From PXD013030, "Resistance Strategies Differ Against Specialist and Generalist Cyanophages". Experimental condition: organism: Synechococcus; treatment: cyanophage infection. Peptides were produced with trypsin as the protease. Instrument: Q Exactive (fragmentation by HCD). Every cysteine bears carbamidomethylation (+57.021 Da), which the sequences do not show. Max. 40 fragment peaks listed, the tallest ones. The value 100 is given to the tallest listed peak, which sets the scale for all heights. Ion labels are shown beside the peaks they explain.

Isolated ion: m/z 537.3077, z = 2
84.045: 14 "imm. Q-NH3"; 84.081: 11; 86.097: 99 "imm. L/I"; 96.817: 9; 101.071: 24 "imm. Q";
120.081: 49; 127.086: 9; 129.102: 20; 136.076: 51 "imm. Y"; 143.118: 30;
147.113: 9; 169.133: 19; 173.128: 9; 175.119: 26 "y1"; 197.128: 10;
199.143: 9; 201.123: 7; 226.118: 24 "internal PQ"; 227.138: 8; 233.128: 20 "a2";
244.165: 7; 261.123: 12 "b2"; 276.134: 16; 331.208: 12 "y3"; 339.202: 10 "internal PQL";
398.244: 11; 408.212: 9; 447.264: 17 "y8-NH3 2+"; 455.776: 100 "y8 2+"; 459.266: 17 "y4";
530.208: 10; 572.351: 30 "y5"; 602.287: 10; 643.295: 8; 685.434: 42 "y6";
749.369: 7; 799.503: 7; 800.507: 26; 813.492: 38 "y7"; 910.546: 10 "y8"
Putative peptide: YPQLLQGVR (0.99)
Matched intensity: 64% | Cleavages seen: 7 of 8 | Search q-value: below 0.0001 | Neutral mass: 1072.601 Da | Order taken from the database: G7-V8